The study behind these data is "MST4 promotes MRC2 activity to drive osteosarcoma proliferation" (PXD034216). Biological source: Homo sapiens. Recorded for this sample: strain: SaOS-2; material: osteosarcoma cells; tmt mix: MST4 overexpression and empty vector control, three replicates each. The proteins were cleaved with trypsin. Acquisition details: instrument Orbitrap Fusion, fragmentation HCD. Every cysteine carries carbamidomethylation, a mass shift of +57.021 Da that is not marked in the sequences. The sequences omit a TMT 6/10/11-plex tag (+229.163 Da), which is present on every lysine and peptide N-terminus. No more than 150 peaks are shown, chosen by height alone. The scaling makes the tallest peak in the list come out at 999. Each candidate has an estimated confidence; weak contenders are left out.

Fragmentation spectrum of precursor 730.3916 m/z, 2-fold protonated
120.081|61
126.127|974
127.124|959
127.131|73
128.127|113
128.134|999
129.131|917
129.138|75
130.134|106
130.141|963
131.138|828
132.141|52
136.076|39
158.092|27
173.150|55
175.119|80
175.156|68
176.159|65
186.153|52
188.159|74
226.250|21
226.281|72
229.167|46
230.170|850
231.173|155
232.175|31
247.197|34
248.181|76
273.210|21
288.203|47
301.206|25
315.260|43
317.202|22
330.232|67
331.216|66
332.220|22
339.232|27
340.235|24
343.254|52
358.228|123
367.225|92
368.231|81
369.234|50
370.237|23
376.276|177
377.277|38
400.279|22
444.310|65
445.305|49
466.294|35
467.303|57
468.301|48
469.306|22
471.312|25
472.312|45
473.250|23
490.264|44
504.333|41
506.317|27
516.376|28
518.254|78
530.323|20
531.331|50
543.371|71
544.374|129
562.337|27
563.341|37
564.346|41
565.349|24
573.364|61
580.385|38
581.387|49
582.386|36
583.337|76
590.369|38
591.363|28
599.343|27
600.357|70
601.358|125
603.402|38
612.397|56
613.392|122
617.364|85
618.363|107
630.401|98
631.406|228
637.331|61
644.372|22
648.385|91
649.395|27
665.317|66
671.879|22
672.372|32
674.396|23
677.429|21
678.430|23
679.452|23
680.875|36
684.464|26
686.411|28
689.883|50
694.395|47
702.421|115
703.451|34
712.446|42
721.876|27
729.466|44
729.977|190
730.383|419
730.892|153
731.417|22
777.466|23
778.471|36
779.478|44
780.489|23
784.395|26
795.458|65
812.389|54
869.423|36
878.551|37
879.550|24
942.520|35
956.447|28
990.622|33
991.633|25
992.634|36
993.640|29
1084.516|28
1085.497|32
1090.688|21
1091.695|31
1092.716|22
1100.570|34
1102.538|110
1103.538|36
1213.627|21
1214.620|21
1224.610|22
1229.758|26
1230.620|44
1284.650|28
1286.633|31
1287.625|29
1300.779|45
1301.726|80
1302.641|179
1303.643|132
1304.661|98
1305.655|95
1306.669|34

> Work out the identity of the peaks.
m/z 120.081: immonium F
m/z 126.127: tag reporter
m/z 127.124: tag reporter
m/z 127.131: tag reporter
m/z 128.127: tag reporter
m/z 128.134: tag reporter
m/z 129.131: tag reporter
m/z 129.138: tag reporter
m/z 130.134: tag reporter
m/z 130.141: tag reporter
m/z 131.138: tag reporter
m/z 132.141: tag reporter M+1
m/z 230.170: whole tag
m/z 231.173: whole tag M+1
m/z 232.175: whole tag M+2
m/z 330.232: a1+
m/z 358.228: b1+
m/z 376.276: y1+
m/z 377.277: y1+ M+1
m/z 490.264: a2+
m/z 504.333: y2+
m/z 518.254: b2+
m/z 573.364: y3-H2O+
m/z 591.363: y3+
m/z 637.331: a3+
m/z 648.385: y4+
m/z 665.317: b3+
m/z 721.876: precursor-NH3++
m/z 784.395: a4+
m/z 795.458: y5+
m/z 812.389: b4+
m/z 869.423: b5+
m/z 942.520: y6+
m/z 956.447: b6+
m/z 1084.516: b7+
m/z 1102.538: y7+
m/z 1103.538: y7+ M+1

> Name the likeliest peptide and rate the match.
QCFFGSQK (0.99)